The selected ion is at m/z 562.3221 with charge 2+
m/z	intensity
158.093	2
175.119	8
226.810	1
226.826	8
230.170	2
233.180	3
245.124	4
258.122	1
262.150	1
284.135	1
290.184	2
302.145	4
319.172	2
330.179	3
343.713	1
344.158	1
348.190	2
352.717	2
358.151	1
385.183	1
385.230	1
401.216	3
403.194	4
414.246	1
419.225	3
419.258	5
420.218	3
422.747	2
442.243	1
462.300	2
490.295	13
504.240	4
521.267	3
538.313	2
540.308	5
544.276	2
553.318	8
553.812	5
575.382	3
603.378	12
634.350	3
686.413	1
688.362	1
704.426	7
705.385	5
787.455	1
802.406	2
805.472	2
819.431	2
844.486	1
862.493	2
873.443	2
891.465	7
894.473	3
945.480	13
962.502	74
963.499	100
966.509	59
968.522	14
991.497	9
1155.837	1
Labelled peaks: 490.295 b2; 603.378 b3; 553.318 precursor-H2O^2+; 175.119 y1; 704.426 b4; 419.258 b1; 553.812 precursor-NH3^2+; 705.385 y7; 302.145 y3-NH3; 245.124 y2-NH3; 504.240 y5-NH3; 403.194 y4-NH3; 521.267 y5; 634.350 y6; 575.382 a3; 420.218 y4; 319.172 y3; 158.093 y1-NH3; 805.472 b5; 462.300 a2; 862.493 b6; 686.413 b4-H2O; 262.150 y2; 844.486 b6-H2O; 787.455 b5-H2O; 688.362 y7-NH3
Best candidate: [TMTpro]-NAITTGSR
Probability: 99%
PTMs: a TMTpro tag on the N-terminus | Monoisotopic mass: 1122.6318 Da | Cleavages seen: 7 of 7 | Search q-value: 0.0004 | Order not shown by the fragments: none

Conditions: Digestion of the proteins employed trypsin. The measurements were made on Orbitrap Fusion Lumos.